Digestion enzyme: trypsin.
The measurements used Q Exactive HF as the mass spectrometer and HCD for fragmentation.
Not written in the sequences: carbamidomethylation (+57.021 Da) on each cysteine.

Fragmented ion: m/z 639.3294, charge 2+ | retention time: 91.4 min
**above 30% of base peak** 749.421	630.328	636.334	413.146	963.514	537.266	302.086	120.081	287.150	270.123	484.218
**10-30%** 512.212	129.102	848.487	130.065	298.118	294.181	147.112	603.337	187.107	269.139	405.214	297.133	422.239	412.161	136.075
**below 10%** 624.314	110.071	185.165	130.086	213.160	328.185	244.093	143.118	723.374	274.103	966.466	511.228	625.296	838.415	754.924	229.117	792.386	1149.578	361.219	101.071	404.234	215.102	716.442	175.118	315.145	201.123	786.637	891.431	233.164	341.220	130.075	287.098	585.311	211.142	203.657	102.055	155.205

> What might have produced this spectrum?
* QWDVLVDQFK, 99%

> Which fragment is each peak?
749.421 y6, 630.328 precursor-H2O^2, 636.334 y5, 413.146 b3-NH3, 963.514 y8, 537.266 y4, 120.081 imm(F), 287.150 a2, 512.212 b4-NH3, 129.102 y1-H2O, 848.487 y7, 298.118 b2-NH3, 294.181 y2, 147.112 y1, 187.107 DV-CO internal, 405.214 y3-NH3, 297.133 b2-H2O, 422.239 y3, 412.161 b3-H2O, 624.314 b5-H2O, 185.165 VL-CO internal, 130.086 y1-NH3, 213.160 VL internal, 328.185 DVL internal, 244.093 DQ internal, 723.374 b6-H2O, 966.466 b8-H2O, 511.228 b4-H2O, 625.296 b5-NH3, 838.415 b7-H2O, 101.071 a1, 215.102 DV internal, 315.145 b2

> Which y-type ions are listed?
y1, y2, y3, y4, y5, y6, y7 and y8.

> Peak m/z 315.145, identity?
That peak, m/z 315.145, is b2: the first 2 residues (QW), charge 1+.

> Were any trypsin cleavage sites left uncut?
No, none.